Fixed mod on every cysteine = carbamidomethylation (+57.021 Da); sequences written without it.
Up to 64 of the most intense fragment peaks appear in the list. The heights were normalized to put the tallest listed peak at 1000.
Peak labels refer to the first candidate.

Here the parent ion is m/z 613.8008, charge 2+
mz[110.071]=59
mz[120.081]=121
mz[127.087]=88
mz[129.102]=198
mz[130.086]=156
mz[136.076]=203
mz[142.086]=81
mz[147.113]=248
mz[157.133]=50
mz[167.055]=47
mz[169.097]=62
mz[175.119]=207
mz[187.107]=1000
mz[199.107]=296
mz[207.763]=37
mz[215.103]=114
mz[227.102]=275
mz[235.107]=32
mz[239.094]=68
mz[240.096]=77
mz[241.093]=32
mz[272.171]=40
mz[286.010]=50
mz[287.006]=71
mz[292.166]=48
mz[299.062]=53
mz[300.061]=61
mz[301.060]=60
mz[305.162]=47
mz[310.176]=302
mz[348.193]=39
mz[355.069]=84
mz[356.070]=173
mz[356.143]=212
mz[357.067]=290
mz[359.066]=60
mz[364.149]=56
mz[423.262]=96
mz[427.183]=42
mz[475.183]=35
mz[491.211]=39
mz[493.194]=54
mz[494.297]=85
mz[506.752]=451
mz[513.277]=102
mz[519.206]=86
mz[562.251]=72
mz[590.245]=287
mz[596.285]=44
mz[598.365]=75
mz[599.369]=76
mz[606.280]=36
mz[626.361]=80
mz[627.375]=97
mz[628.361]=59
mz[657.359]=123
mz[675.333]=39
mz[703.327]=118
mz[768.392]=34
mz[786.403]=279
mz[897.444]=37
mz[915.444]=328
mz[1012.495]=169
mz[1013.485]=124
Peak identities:
147.11: y1 +K
310.18: y2 +Y
423.26: y3 +I
494.30: y4 +A
657.36: y5 +Y
786.40: y6 +E
915.44: y7 +E
1012.50: y8 +P
506.75: y8(2+)
215.10: b2 +DV
129.10: y1-H2O
130.09: y1-NH3
292.17: y2-H2O
768.39: y6-H2O
187.11: a2
199.11: internal PE-CO
227.10: internal PE
235.11: internal YA
348.19: internal YAI
356.14: internal PEE
364.15: internal EYA
493.19: internal EEYA
519.21: internal PEEY
590.25: internal PEEYA
703.33: internal PEEYAI
136.08: imm Y
What it could be:
1. DVPEEYAIYK [99%]
Error: +0.3 ppm
Share of listed intensity explained: 65%
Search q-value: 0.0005
Precursor neutral mass: 1225.587 Da
Residues whose order the peaks leave open: D1-V2

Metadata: The peptides come from proteins digested with trypsin. For these measurements the instrument was Q Exactive and fragmentation was done by HCD.